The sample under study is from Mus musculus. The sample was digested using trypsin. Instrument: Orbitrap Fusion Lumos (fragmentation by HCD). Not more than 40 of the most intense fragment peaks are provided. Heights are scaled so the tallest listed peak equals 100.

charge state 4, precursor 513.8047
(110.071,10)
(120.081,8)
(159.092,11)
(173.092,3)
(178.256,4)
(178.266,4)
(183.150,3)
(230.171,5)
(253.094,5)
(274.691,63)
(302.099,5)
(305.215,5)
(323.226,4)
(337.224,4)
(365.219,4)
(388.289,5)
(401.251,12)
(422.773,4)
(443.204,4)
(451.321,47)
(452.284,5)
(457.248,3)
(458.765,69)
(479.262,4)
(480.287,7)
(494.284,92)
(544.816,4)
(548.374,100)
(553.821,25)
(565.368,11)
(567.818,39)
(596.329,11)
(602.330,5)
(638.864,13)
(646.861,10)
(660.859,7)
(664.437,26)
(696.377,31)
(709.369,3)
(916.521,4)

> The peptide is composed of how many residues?
12 residues in total.

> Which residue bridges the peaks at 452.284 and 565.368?
Between the peaks lies a gap of 113.084, matching leucine or isoleucine (L/I), for which the residue mass is 113.084.

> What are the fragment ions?
imm(H) at 110.071, imm(F) at 120.081, imm(W) at 159.092, int. HD at 253.094, y2^2 at 274.691, tag ion at 305.215, b4^2 at 401.251, y1 at 451.321, b1 at 452.284, b5^2 at 458.765, b6^2 at 494.284, y2 at 548.374, b2 at 565.368, b7^2 at 567.818, b8^2 at 660.859, b3 at 664.437, b9^2 at 696.377, b5 at 916.521

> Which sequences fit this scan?
(+304.21)-FLVHDAFWALPK(+304.21), probability 99%

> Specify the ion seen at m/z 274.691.
The peak at m/z 274.691 comes from y2^2, that is, the last 2 residues (PK), charge 2+.

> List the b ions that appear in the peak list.
b1, b2, b3, b4, b5, b6, b7, b8 and b9.